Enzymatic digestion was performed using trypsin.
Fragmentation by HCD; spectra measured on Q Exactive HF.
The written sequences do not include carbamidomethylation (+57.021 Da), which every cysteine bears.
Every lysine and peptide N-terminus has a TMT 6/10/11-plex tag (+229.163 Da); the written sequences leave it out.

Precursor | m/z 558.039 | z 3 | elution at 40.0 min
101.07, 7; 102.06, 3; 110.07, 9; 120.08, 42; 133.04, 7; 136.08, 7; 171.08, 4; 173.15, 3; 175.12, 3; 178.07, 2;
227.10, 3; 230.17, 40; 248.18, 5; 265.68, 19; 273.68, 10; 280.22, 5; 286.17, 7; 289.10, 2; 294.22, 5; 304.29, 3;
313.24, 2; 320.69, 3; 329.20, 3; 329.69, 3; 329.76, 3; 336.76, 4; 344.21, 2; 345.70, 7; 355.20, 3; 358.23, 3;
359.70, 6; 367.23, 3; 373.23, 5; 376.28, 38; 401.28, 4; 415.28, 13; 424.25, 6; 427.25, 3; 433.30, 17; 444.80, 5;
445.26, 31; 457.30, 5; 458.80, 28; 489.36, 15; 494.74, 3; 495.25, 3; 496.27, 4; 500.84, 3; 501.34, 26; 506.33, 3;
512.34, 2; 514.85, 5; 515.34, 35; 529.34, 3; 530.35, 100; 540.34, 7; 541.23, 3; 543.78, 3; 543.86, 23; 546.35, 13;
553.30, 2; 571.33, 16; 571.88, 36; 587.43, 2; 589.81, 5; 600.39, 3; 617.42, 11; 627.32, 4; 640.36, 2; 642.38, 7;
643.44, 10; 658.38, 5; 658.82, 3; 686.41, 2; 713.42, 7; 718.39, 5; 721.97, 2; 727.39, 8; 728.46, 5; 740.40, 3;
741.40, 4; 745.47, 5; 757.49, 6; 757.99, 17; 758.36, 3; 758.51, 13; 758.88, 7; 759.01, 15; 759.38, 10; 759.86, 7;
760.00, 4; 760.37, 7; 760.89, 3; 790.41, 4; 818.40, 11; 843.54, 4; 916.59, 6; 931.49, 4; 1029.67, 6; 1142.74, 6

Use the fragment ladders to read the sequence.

Precursor m/z = 558.039, charge = 3+, neutral mass = 1671.095 Da.

y series read C-terminus first; origin at water plus a proton (19.018):
y1 376.28: +357.26 = K(+229.16)
y2 433.30: +57.02 = G
y3 530.35: +97.05 = P
y4 643.44: +113.09 = L/I
y6 843.54: +200.10 = a gap consistent with L/I + S, or T + V
From the final y ion to the whole peptide (MH+): 828.56 = an open gap

b series from the N-terminal end, starting value H+ (1.007):
b1 587.43: +586.42 = K(+229.16) with the terminal +229.16
b ion 916.59: +329.16 = an open gap
b ion 1029.67: +113.08 = L/I
b ion 1142.74: +113.07 = L/I
The last b ion falls 511.35 short of MH+ minus water, which corresponds to an open gap

Between the cleavages of b 587.43 and y 843.54, by the precursor mass: 242.14 = a gap consistent with E + L/I
Between the cleavages of b 916.59 and y 843.54, by the precursor mass: 87.02 = S

That gives K[gap 242.14]SLLPGK; these steps do not settle the rest. I and L are not distinguished.

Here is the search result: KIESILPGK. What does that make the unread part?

242.14 = IE (calculated 242.127)
The peptide's calculated mass is 1671.090 Da.

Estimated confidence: almost certain, 99%
What each peak is: immonium E = 102.06 | whole tag = 230.17 | y3^2 = 265.68 | b1^2 = 294.22 | y1 = 376.28 | b3^2 = 415.28 | y2 = 433.30 | b4^2 = 458.80 | b5-H2O^2 = 506.33 | y3-H2O = 512.34 | b5^2 = 515.34 | y3 = 530.35 | b6^2 = 571.88 | b1 = 587.43 | y4 = 643.44 | y6 = 843.54 | b4 = 916.59 | b5 = 1029.67 | b6 = 1142.74